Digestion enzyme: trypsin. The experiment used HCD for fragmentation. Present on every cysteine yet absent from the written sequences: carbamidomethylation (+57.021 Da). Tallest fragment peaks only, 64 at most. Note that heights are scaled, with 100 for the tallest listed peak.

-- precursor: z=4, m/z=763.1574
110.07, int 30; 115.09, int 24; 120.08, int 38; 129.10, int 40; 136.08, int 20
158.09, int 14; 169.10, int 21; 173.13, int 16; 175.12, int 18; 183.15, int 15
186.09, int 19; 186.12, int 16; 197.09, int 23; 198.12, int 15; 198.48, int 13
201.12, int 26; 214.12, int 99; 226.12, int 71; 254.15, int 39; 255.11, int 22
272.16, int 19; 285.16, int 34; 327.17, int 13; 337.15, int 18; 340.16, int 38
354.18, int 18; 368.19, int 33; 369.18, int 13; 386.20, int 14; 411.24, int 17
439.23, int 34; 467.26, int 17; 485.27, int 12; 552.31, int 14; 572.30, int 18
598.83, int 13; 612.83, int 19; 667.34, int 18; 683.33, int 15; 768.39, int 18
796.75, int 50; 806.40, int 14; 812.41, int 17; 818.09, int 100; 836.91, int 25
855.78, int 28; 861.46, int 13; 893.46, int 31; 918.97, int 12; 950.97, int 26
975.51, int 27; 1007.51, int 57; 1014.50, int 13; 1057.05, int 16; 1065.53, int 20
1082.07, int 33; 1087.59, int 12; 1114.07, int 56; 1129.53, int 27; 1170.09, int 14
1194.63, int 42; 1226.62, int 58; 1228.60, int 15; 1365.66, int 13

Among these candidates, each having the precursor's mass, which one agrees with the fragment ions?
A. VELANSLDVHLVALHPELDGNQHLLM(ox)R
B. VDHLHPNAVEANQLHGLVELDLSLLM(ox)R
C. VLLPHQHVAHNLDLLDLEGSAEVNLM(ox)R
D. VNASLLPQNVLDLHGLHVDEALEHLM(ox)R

(D)

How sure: 0.99
Ion assignments: 110.07: imm. H; 158.09: y1-NH3; 173.13: int. SL-CO; 175.12: y1; 186.09: int. NA; 186.12: a2; 197.09: b2-NH3; 198.12: int. PQ-CO; 201.12: int. SL; 214.12: b2; 226.12: int. PQ; 254.15: int. ASL-H2O; 272.16: int. ASL; 285.16: b3; 340.16: int. PQN; 354.18: b4-H2O; 386.20: int. NASL; 439.23: int. PQNV; 467.26: b5-H2O; 485.27: b5; 552.31: int. PQNVL; 572.30: y4; 667.34: int. PQNVLD; 683.33: y11^2; 768.39: y13^2; 818.09: y21^3; 836.91: y14^2; 855.78: y22^3; 861.46: y15-CH4SO^2; 893.46: y15^2; 918.97: y16-CH4SO^2; 950.97: y16^2; 975.51: y17-CH4SO^2; 1007.51: y17^2; 1014.50: y8; 1057.05: y18^2; 1065.53: y9-CH4SO; 1082.07: y19-CH4SO^2; 1114.07: y19^2; 1129.53: y9; 1194.63: y21-CH4SO^2; 1226.62: y21^2; 1228.60: y10; 1365.66: y11